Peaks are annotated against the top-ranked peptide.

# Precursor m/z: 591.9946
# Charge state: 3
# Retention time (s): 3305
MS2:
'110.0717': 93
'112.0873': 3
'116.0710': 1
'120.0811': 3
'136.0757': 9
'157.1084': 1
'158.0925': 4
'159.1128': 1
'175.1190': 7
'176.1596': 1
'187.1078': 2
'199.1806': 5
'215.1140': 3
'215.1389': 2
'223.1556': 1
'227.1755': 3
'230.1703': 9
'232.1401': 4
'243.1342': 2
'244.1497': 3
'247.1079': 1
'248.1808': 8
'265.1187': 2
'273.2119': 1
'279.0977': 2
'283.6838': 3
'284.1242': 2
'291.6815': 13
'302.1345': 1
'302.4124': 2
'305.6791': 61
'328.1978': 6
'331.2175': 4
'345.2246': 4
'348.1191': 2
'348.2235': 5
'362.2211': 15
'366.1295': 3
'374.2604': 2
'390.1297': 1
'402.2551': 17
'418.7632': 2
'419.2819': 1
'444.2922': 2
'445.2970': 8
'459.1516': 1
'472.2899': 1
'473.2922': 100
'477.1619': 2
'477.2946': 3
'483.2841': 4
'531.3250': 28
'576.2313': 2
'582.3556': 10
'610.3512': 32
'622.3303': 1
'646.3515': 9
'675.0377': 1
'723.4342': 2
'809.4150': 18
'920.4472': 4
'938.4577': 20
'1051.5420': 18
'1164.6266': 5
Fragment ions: b3 473.2922 | imm. H 110.0717 | b4++ 305.6791 | b4 610.3512 | y5 531.3250 | y8 938.4577 | y7 809.4150 | y9 1051.5420 | b2 402.2551 | b5++ 362.2211 | a4 582.3556 | y6 646.3515 | imm. Y 136.0757 | cleaved tag 230.1703 | a3 445.2970 | y1 175.1190 | y3-NH3 328.1978 | y10 1164.6266 | int. LL-CO 199.1806 | b7++ 483.2841 | y3 345.2246 | y8-H2O 920.4472 | y1-NH3 158.0925 | y2 232.1401 | b1 331.2175 | imm. R-NH3 112.0873 | y2-NH3 215.1140 | int. YDS 366.1295 | int. LL 227.1755 | int. LE-CO 215.1389 | b6++ 418.7632 | b5 723.4342 | y4 444.2922 | int. LE 243.1342 | a2 374.2604 | int. YD 279.0977 | int. YDS-H2O 348.1191 | int. DSV-H2O 284.1242 | int. SV 187.1078 | int. DSV 302.1345 | b9++ 622.3303 | y1-H2O 157.1084 | int. SV-CO 159.1128
ID: [TMT6plex]-TAAHLLEYDSVLGR
Estimated probability: 99%
Molecular formula: C76[13C]4H129N20[15N]O24; Calculated mass: 1772.9624 Da; Error: -0.2 ppm; Explained intensity: 90%; Cleavages seen: 13 of 13; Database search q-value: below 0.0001

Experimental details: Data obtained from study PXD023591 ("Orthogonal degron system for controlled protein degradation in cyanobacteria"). Sample organism: Synechococcus elongatus PCC 7942 = FACHB-805. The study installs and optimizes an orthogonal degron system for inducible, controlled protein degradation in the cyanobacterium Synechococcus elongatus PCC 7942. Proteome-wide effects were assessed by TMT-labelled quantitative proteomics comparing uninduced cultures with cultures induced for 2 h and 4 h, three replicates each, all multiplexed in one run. Experimental condition: strain: PCC 7942; method: TMT labelling, nanoLC-MS/MS Q Exactive HF-X, HCD DDA; mixed conditions: uninduced, 2 h induced, 4 h induced degron system (3 replicates each). Cleavage enzyme: trypsin.